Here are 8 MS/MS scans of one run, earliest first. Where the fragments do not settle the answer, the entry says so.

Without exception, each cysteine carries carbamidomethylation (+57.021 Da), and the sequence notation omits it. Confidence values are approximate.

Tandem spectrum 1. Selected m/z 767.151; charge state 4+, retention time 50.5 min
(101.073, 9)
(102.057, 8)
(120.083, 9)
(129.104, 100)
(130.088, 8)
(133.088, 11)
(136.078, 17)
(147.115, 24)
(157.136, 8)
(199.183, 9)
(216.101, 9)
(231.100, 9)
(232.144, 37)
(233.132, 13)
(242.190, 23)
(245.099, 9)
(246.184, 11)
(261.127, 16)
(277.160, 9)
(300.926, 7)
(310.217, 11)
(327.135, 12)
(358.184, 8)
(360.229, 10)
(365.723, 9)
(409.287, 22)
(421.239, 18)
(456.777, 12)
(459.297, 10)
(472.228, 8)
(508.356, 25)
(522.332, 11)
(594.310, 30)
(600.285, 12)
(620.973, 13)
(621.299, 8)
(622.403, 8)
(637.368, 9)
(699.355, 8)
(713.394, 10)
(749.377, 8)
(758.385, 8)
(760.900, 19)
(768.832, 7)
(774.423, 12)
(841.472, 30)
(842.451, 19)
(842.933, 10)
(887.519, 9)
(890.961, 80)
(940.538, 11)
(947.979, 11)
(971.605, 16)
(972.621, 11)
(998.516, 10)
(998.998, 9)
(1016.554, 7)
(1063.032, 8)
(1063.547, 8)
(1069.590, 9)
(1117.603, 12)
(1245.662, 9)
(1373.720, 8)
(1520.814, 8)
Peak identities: 101.07 (imm(Q)); 102.06 (imm(E)); 120.08 (imm(F)); 129.10 (y1-H2O); 130.09 (y1-NH3); 136.08 (imm(Y)); 147.12 (y1); 216.10 (internal-TN); 231.10 (internal-ET); 233.13 (internal-PY-CO); 242.19 (b2); 245.10 (internal-PM(+15.99)); 246.18 (y2); 261.13 (internal-PY); 277.16 (internal-YL); 358.18 (internal-PM(+15.99)I); 421.24 (b7 2+); 472.23 (internal-PM(+15.99)IN); 522.33 (y4); 594.31 (y14 3+); 600.29 (internal-PM(+15.99)INQ); 637.37 (y5); 699.36 (internal-PM(+15.99)INQV); 760.90 (y12 2+); 774.42 (y6); 841.47 (b7); 887.52 (y7); 890.96 (y14 2+); 940.54 (b8); 947.98 (y15 2+); 998.52 (y16 2+); 1016.55 (y8); 1063.03 (y17 2+); 1069.59 (b9); 1117.60 (y9); 1245.66 (y10); 1373.72 (y11)
Candidate sequences:
  IKPM(+15.99)INQVETNPYFQQTELHDYLVK via the M+1 peak - high
Monoisotopic mass: 3063.5376 Da; Observed mass: 3064.575 Da (M+1 peak); Residues whose order the peaks leave open: I1-K2, P3-Q7, P12-Y13, Y22-L23

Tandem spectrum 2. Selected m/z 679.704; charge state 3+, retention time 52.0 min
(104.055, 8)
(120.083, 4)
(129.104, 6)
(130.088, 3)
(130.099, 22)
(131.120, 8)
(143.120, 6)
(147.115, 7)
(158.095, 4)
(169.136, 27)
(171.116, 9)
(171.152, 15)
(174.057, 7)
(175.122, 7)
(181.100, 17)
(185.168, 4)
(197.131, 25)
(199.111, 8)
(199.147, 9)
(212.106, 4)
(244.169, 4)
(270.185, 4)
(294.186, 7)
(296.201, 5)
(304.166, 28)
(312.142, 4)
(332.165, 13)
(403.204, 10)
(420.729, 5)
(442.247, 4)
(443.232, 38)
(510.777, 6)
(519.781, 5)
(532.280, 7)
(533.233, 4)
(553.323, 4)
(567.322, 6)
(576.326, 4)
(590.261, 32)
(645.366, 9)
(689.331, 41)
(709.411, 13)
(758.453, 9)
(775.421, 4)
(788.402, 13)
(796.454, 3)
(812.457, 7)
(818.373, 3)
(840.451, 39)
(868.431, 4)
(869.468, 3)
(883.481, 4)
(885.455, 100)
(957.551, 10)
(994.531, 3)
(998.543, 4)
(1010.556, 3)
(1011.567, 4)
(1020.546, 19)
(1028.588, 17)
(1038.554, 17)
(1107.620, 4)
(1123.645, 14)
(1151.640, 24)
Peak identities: 104.06 (imm(M)); 143.12 (a2); 158.10 (y1-NH3); 169.14 (internal-PV-CO); 171.12 (b2); 171.15 (internal-VV-CO); 175.12 (y1); 181.10 (internal-PT-H2O); 197.13 (internal-PV); 199.11 (internal-PT); 199.15 (internal-VV); 296.20 (internal-PVV); 304.17 (y2); 420.73 (b8 2+); 442.25 (b4); 443.23 (y8 2+); 510.78 (b10-H2O 2+); 519.78 (b10 2+); 567.32 (b11-H2O 2+); 576.33 (b11 2+); 590.26 (y5); 689.33 (y6); 709.41 (b7); 788.40 (y7); 812.46 (a8); 840.45 (b8); 868.43 (y8-NH3); 885.46 (y8); 998.54 (y9); 1010.56 (a10); 1011.57 (a10 M+1); 1020.55 (b10-H2O); 1038.55 (b10); 1123.65 (a11); 1151.64 (b11)
Candidate sequences:
  GIDRPGLMPTLPVVGNDER via the M+1 peak - very high
Monoisotopic mass: 2035.0521 Da; Observed mass: 2036.090 Da (M+1 peak); Residues whose order the peaks leave open: G1-I2, D3-R4, P5-L7, P9-T10, G15-D17

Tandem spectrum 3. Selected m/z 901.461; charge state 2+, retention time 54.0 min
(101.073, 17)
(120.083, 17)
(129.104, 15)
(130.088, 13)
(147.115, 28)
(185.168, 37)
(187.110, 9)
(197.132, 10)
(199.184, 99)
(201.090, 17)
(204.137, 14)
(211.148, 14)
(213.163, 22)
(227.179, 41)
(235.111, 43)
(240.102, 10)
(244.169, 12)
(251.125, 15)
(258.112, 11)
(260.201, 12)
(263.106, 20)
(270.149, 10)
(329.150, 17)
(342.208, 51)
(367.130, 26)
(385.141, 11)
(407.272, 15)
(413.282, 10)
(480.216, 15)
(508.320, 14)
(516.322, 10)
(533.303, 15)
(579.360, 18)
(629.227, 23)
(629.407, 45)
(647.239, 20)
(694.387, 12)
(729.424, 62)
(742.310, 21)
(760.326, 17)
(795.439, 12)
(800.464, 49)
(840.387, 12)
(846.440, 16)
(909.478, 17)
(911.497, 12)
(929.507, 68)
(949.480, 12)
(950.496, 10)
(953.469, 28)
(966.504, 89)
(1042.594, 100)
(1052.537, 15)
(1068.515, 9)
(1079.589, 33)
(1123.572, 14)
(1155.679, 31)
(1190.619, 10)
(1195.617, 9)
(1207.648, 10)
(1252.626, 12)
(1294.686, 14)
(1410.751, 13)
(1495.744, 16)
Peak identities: 120.08 (imm(F)); 129.10 (y1-H2O); 130.09 (y1-NH3); 147.12 (y1); 235.11 (a2); 263.11 (b2); 385.14 (internal-EN(-17.03)GT); 533.30 (y5); 629.23 (b6-H2O); 647.24 (b6); 729.42 (y7); 742.31 (b7-H2O); 760.33 (b7); 800.46 (y8); 911.50 (y9-H2O); 929.51 (y9); 1042.59 (y10); 1155.68 (y11)
Candidate sequences:
  DFEN(-17.03)GTIIEAPVTDAVK - moderate
Observed mass: 1800.907 Da

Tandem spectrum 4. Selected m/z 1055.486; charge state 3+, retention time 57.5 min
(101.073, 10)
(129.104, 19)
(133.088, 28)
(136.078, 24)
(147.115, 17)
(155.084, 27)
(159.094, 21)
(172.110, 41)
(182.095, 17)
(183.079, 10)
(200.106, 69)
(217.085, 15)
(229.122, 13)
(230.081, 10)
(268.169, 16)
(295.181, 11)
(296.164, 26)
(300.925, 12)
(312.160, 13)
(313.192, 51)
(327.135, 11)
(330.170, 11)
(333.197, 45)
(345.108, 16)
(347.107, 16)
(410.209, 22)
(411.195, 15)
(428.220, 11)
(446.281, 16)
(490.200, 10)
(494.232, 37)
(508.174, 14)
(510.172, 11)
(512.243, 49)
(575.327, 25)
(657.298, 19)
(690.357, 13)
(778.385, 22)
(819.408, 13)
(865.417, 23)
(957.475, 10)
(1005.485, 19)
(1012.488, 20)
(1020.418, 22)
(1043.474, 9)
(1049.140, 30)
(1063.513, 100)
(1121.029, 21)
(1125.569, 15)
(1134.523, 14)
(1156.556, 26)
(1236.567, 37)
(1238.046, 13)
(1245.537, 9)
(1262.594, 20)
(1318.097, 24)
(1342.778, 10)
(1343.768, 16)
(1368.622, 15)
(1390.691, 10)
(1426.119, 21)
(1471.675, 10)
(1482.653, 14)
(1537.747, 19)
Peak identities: 101.07 (a1); 129.10 (y1-H2O); 136.08 (imm(Y)); 147.12 (y1); 159.09 (imm(W)); 172.11 (a2); 182.10 (b2-H2O); 183.08 (b2-NH3); 200.11 (b2); 217.09 (internal-DT); 229.12 (internal-ID); 230.08 (internal-DN); 295.18 (b3-H2O); 296.16 (b3-NH3); 312.16 (internal-IDT-H2O); 313.19 (b3); 327.14 (internal-PDN); 330.17 (internal-IDT); 333.20 (y2); 347.11 (internal-CAD); 410.21 (b4-H2O); 411.20 (b4-NH3); 428.22 (b4); 446.28 (y3); 490.20 (internal-PDNY); 494.23 (y7-H2O 2+); 510.17 (internal-YCAD); 512.24 (b5-NH3); 575.33 (y4); 690.36 (y5); 819.41 (y6); 957.48 (y14 2+); 1005.49 (y7); 1020.42 (b9-H2O); 1049.14 (parent-H2O 3+); 1063.51 (y16 2+); 1121.03 (y17 2+); 1134.52 (y8); 1156.56 (y18 2+); 1236.57 (y19 2+); 1262.59 (y9); 1318.10 (y20 2+); 1368.62 (y21 2+); 1390.69 (y10); 1426.12 (y22 2+); 1537.75 (y11)
Candidate sequences:
  QAIDTYCADPDNYVFKQEWEDELWK via the M+1 peak - very high
Monoisotopic mass: 3162.3917 Da; Observed mass: 3163.436 Da (M+1 peak); Residues whose order the peaks leave open: Q1-A2, P10-D11, N12-V14

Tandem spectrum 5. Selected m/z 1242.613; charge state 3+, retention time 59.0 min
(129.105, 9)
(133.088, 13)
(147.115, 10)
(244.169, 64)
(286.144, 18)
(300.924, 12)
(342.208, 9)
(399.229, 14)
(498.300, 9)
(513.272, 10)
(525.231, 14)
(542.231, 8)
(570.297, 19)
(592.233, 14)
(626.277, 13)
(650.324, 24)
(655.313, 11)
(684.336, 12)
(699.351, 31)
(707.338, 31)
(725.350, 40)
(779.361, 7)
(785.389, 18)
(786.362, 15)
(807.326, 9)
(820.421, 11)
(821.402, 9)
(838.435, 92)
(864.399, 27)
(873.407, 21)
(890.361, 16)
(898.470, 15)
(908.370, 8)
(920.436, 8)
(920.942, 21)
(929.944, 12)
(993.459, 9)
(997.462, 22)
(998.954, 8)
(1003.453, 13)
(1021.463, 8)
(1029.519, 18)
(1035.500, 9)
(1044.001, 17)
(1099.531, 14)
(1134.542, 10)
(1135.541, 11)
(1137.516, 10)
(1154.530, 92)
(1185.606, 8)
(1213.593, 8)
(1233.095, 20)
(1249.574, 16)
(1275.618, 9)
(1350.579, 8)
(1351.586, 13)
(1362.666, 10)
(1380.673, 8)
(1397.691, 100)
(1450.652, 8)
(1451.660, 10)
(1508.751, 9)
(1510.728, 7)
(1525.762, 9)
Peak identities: 129.11 (y1-H2O); 147.12 (y1); 244.17 (y2); 342.21 (internal-ILD); 513.27 (y5); 525.23 (b4); 570.30 (y6); 592.23 (internal-PYDTD); 626.28 (b5); 684.34 (y7); 699.35 (y14 2+); 707.34 (b6-H2O); 725.35 (b6); 785.39 (y8); 820.42 (b7-H2O); 821.40 (b7-NH3); 838.44 (b7); 864.40 (b15-H2O 2+); 873.41 (b15 2+); 898.47 (y9); 920.94 (b16-H2O 2+); 929.94 (b16 2+); 1029.52 (y10); 1035.50 (b18-NH3 2+); 1044.00 (b18 2+); 1185.61 (y12); 1213.59 (b10); 1380.67 (y14-NH3); 1397.69 (y14); 1525.76 (y15)
Candidate sequences:
  NCHLTVLPYDTDSQTILDLQPDGVMLTNGPGDPK via the M+1 peak - high
Monoisotopic mass: 3723.7760 Da; Observed mass: 3724.817 Da (M+1 peak); Residues whose order the peaks leave open: N1-L4, P8-D10, T11-T15, L17-D18, P21-D22, G23-V24, P30-D32

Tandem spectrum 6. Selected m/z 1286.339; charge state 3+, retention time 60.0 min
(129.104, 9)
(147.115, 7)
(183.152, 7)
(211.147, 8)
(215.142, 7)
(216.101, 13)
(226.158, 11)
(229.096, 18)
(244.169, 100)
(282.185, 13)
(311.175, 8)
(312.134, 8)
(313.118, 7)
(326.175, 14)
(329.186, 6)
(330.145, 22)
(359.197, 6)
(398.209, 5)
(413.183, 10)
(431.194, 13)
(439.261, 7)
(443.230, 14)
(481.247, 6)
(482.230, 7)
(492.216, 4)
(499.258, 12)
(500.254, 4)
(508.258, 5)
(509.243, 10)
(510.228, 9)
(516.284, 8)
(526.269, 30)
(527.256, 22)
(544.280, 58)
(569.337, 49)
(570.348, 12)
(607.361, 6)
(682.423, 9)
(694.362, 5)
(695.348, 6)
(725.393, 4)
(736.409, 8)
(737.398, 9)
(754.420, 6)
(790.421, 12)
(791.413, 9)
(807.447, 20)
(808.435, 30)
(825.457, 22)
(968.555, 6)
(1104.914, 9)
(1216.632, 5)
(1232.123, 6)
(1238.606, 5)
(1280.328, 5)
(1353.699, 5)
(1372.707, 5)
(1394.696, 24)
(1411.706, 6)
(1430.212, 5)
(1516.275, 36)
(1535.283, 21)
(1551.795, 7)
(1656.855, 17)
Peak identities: 129.10 (y1-H2O); 147.12 (y1); 183.15 (internal-PL-CO); 211.15 (internal-PL); 215.14 (b2); 216.10 (internal-TN); 226.16 (y2-H2O); 229.10 (internal-NN); 244.17 (y2); 282.19 (internal-PLA); 311.18 (b3-H2O); 312.13 (internal-TNN-H2O); 326.18 (internal-PID); 329.19 (b3); 330.15 (internal-TNN); 359.20 (y3); 431.19 (internal-TNNT); 439.26 (internal-LPID); 443.23 (b4); 516.28 (a5); 526.27 (b5-H2O); 527.26 (b5-NH3); 544.28 (b5); 569.34 (y5); 682.42 (y6); 736.41 (b7-H2O); 737.40 (b7-NH3); 754.42 (b7); 807.45 (b8-H2O); 808.44 (b8-NH3); 825.46 (b8); 968.56 (y9); 1280.33 (parent-NH3 3+); 1353.70 (y24 2+); 1516.28 (y27 2+); 1551.80 (y28 2+)
Candidate sequences:
  LTNNTPLAPIDQFSTQTVAFSHYNNLSAQLPIDPK via the M+1 peak - high
Monoisotopic mass: 3854.9479 Da; Observed mass: 3855.995 Da (M+1 peak); Residues whose order the peaks leave open: L1-T2, P6-L7, P9-D11, Q12-L26, S27-Q29, P31-I32

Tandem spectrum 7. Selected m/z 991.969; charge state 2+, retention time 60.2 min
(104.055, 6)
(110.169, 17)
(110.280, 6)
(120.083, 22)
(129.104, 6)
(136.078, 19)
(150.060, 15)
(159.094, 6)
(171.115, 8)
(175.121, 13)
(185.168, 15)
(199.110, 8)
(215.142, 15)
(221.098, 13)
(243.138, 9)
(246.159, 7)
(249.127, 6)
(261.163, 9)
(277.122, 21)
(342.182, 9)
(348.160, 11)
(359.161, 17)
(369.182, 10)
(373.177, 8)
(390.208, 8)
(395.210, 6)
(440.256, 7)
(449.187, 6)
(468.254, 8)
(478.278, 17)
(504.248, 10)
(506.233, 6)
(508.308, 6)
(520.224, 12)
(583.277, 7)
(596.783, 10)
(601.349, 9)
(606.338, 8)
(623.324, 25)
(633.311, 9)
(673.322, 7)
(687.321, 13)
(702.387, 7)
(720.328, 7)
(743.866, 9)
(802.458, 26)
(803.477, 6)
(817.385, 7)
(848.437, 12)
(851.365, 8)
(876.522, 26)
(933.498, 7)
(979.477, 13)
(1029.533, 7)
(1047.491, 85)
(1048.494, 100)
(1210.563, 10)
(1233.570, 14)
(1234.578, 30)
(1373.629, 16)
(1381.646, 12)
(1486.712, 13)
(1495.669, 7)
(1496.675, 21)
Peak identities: 104.06 (imm(M)); 120.08 (imm(F)); 136.08 (imm(Y)); 150.06 (y1); 221.10 (y2); 348.16 (internal-FEA); 390.21 (internal-LFE); 395.21 (b4); 596.78 (b13-H2O 2+); 623.32 (b6); 687.32 (b14 2+); 743.87 (b15 2+); 817.39 (b16 2+); 848.44 (b9); 979.48 (b10); 1048.49 (b11-H2O); 1210.56 (b13); 1373.63 (b14); 1486.71 (b15)
Candidate sequences:
  SIGHIDPGAMSSGYLFEAM - very high
Monoisotopic mass: 1981.8914 Da; Observed mass: 1981.923 Da; Specificity: one end was not made by the enzyme; Residues whose order the peaks leave open: S1-H4, I5-D6, P7-A9, S11-G13

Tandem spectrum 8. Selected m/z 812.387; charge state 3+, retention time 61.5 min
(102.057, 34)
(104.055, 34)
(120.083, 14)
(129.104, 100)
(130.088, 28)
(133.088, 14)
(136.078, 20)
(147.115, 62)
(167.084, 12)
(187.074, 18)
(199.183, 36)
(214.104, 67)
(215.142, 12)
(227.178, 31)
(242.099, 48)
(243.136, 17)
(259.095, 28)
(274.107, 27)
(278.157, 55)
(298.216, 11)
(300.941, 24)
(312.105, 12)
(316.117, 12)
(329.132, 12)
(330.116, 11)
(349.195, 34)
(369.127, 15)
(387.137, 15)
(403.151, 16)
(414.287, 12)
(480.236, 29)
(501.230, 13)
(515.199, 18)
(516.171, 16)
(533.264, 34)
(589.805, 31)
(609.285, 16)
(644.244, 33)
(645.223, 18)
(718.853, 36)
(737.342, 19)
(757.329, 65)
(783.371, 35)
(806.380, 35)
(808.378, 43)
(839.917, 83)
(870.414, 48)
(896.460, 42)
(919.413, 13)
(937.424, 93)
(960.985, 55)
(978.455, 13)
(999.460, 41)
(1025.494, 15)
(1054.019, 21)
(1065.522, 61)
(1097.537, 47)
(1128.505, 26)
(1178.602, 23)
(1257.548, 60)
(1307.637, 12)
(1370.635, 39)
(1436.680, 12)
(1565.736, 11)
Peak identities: 102.06 (imm(E)); 104.06 (imm(M)); 129.10 (y1-H2O); 130.09 (y1-NH3); 147.12 (y1); 187.07 (internal-GE); 199.18 (internal-IL-CO); 215.14 (internal-EI-CO); 227.18 (internal-IL); 242.10 (b2-H2O); 243.14 (internal-EI); 259.10 (internal-EE); 278.16 (y2); 312.11 (b3-NH3); 316.12 (internal-GEE); 329.13 (b3); 349.20 (y3); 369.13 (b4-NH3); 387.14 (internal-MS(-18.01)GE); 480.24 (y4); 515.20 (b5); 533.26 (y9 2+); 589.81 (y10 2+); 609.29 (y5); 644.24 (b6); 718.85 (y12 2+); 737.34 (y6); 757.33 (b7); 783.37 (y13 2+); 806.38 (parent-H2O 3+); 808.38 (y7); 839.92 (y14 2+); 870.41 (b8); 896.46 (y15 2+); 919.41 (y8-H2O); 937.42 (y8); 960.99 (y16 2+); 978.46 (b17 2+); 999.46 (b9); 1025.49 (y17 2+); 1054.02 (y18 2+); 1065.52 (y9); 1128.51 (b10); 1178.60 (y10); 1257.55 (b11); 1370.64 (b12); 1565.74 (y13)
Candidate sequences:
  QMS(-18.01)GEEILEEEIKEAQEMAMK - moderate
Observed mass: 2434.139 Da

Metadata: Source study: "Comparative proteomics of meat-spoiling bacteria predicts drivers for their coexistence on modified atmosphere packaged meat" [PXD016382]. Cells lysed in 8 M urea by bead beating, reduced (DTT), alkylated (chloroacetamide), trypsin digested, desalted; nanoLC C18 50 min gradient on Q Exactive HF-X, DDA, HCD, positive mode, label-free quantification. Protease for the digest: trypsin. Fragmentation: HCD; instrument: Q Exactive HF-X.